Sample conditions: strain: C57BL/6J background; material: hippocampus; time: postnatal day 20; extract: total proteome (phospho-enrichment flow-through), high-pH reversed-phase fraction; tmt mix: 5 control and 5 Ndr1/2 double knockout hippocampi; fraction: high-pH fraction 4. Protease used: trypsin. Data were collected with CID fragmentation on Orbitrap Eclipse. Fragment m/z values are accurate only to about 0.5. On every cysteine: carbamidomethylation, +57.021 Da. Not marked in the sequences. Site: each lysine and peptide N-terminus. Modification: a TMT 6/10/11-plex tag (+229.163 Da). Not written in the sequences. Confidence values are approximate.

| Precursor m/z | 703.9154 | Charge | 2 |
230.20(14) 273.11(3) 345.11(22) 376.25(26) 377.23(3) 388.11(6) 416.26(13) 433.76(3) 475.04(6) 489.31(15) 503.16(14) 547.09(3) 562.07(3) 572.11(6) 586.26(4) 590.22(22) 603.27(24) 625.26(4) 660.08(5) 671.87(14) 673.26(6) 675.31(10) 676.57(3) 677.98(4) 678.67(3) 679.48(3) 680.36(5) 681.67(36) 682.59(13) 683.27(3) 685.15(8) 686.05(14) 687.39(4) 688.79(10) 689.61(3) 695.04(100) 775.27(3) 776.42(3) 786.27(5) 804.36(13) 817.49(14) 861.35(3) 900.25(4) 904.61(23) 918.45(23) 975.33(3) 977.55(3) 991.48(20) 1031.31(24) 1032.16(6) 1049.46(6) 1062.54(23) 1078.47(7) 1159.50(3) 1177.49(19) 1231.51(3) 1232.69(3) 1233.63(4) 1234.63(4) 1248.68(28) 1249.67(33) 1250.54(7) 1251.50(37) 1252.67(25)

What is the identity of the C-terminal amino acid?
K, that is, lysine.

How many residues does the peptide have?
Peptide length = 9 residues.

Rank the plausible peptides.
1. DASSLTNLK	0.99

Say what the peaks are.
b1+ = 345.11 | y1+ = 376.25 | y1+ M+1 = 377.23 | a2+ = 388.11 | b2+ = 416.26 | y2+ = 489.31 | b3+ = 503.16 | y3-NH3+ = 586.26 | b4+ = 590.22 | y3+ = 603.27 | a5+ = 675.31 | y4-NH3+ = 687.39 | p-H2O++ = 695.04 | a6+ = 776.42 | b6-H2O+ = 786.27 | b6+ = 804.36 | y5+ = 817.49 | y6+ = 904.61 | b7+ = 918.45 | y7+ = 991.48 | y8+ = 1062.54